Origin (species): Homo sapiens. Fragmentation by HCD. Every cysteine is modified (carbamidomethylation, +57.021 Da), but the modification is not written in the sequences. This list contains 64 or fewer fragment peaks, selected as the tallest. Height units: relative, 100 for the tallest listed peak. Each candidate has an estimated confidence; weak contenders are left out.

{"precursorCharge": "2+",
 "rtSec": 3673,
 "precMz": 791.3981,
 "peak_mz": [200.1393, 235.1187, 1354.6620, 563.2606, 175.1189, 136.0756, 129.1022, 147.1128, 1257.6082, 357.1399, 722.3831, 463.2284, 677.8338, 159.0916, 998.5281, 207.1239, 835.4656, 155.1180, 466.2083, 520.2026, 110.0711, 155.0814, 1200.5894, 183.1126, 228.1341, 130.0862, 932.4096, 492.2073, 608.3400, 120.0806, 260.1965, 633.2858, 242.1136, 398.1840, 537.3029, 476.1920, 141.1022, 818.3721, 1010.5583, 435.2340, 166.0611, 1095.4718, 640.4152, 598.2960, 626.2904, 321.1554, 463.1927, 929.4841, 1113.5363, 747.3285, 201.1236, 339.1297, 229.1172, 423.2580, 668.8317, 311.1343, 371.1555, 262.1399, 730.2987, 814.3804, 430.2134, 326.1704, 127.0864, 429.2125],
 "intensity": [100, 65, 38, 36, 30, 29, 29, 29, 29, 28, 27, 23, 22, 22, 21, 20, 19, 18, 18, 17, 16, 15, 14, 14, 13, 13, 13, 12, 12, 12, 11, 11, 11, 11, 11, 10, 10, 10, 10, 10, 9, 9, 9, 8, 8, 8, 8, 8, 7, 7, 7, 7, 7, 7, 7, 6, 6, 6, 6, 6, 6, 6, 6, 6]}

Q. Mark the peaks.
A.
* 147.1128 = y1 +K
* 260.1965 = y2 +I
* 423.2580 = y3 +Y
* 537.3029 = y4 +N
* 608.3400 = y5 +A
* 722.3831 = y6 +N
* 835.4656 = y7 +I
* 998.5281 = y8 +Y
* 1200.5894 = y10 +SD
* 1257.6082 = y11 +G
* 1354.6620 = y12 +P
* 677.8338 = y12++
* 228.1341 = b2 +NI
* 747.3285 = b7
* 129.1022 = y1-H2O
* 130.0862 = y1-NH3
* 668.8317 = y12-H2O++
* 730.2987 = b7-NH3
* 200.1393 = a2
* 127.0864 = internal PG-CO
* 155.0814 = internal PG
* 242.1136 = internal PGS
* 357.1399 = internal PGSD
* 463.1927 = internal NANY
* 520.2026 = internal PGSDY
* 633.2858 = internal PGSDYI
* 136.0756 = imm(Y)

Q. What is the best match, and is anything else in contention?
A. NIPGSDYINANYIK
Match confidence: 99%